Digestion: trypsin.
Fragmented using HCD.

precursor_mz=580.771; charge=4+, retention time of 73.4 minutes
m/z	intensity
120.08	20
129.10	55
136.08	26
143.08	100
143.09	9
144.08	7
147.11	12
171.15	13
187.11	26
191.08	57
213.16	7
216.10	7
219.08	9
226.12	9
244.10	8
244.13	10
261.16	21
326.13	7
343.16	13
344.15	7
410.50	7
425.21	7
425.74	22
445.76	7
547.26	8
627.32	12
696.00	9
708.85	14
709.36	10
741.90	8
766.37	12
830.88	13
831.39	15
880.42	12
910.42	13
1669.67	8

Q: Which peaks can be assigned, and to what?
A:
mz,ion
147.11,y1 +K
261.16,y2 +N
910.42,y7
627.32,y10++ +KSK
708.85,y11++ +Y
766.37,y12++ +D
830.88,y13++ +E
880.42,y14++ +V
219.08,b2 +SM
129.10,y1-H2O
244.13,y2-NH3
191.08,a2
326.13,internal-VED-H2O
343.16,internal-QDV
344.15,internal-VED
136.08,imm. Y
831.39,y13++ 13C

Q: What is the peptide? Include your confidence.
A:
  SMQDVVEDYKSKYEDEINK | secure

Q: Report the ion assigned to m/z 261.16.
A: m/z 261.16 represents y2, namely the last 2 residues (NK), charge 1+.

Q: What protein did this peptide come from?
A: Keratin, type II cytoskeletal 1b (KRT77, Q7Z794), residues 242 to 260.

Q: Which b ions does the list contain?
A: b2.

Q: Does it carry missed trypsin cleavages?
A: The count is 2, after K10 and K12.